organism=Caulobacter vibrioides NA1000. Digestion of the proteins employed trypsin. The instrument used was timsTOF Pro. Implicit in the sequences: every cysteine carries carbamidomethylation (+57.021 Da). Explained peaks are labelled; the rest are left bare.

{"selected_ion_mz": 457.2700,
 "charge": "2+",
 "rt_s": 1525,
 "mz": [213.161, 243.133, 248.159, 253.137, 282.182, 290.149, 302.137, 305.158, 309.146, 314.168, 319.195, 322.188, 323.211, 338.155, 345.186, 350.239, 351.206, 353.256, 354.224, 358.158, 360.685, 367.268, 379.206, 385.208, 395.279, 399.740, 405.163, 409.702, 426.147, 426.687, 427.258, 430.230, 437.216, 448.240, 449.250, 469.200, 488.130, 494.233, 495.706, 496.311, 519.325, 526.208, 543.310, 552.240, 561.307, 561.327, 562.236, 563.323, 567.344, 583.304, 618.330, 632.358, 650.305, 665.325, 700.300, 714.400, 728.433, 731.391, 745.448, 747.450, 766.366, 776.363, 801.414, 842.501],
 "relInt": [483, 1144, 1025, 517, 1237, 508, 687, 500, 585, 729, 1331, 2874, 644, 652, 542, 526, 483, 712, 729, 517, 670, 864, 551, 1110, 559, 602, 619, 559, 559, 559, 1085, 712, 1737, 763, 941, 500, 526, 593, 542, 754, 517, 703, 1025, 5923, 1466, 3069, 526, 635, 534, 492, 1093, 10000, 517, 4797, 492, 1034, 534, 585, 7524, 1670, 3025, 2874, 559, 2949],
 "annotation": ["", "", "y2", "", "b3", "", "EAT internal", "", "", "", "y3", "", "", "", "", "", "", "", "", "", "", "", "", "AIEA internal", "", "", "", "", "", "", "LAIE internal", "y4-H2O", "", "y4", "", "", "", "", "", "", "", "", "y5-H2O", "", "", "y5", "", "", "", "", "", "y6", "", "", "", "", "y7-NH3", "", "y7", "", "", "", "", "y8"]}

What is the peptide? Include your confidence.
APLAIEATK
Match confidence: high, 99%
Runners-up: none found

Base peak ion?
The identity of the m/z 632.358 peak is y6: the last 6 residues (AIEATK), charge 1+.

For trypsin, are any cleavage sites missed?
It has none.